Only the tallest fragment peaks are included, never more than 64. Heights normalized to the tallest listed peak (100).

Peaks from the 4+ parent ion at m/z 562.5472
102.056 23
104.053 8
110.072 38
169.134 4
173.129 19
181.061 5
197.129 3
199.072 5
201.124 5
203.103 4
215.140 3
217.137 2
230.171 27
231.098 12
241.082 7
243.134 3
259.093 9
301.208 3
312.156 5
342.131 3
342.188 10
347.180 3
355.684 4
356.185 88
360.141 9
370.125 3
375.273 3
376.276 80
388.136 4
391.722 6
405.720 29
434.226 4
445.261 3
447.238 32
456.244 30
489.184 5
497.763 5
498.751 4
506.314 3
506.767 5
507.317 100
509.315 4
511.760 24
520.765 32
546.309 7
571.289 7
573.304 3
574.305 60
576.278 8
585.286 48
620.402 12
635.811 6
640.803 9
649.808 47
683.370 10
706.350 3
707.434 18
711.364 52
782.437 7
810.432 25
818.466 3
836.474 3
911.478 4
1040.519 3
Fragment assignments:
376.276 y1+
507.317 y2+
620.402 y3+
707.434 y4+
836.474 y5+
301.208 b1+
445.261 b3+
574.305 b4+
711.364 b5+
356.185 b5++
810.432 b6+
405.720 b6++
911.478 b7+
456.244 b7++
1040.519 b8+
520.765 b8++
585.286 b9++
649.808 b10++
706.350 b11++
818.466 y5-H2O+
347.180 b5-H2O++
447.238 b7-H2O++
511.760 b8-H2O++
576.278 b9-H2O++
640.803 b10-H2O++
546.309 a4+
683.370 a5+
782.437 a6+
173.129 VT-CO internal
201.124 VT internal
203.103 TE-CO internal
215.140 EI-CO internal
231.098 TE internal
241.082 EE-H2O internal
243.134 EI internal
259.093 EE internal
342.131 TEE-H2O internal
360.141 TEE internal
370.125 EEE-H2O internal
388.136 EEE internal
489.184 TEEE internal
102.056 immonium E
104.053 immonium M
110.072 immonium H
230.171 tag ion
Possible sequences:
1. [TMT6plex]-ASGEHVTEEEIESLMK[TMT6plex] (prob. 99%)
Theoretical neutral mass: 2246.1506 Da
Precursor mass error: +4.0 ppm
Matched intensity: 91%
Bond coverage: 14 of 15
Protein match: Troponin C, skeletal muscle (Tnnc2, P20801)
Protein's organism: Mus musculus
Neutral mass: 2246.160 Da
Order not fixed by the main ion series: S2-G3

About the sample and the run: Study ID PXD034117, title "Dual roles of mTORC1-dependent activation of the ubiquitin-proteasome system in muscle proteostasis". Source species: Mus musculus. Sample conditions: material: skeletal muscle. Protein digestion was performed with trypsin. Acquisition instrument: Q Exactive HF.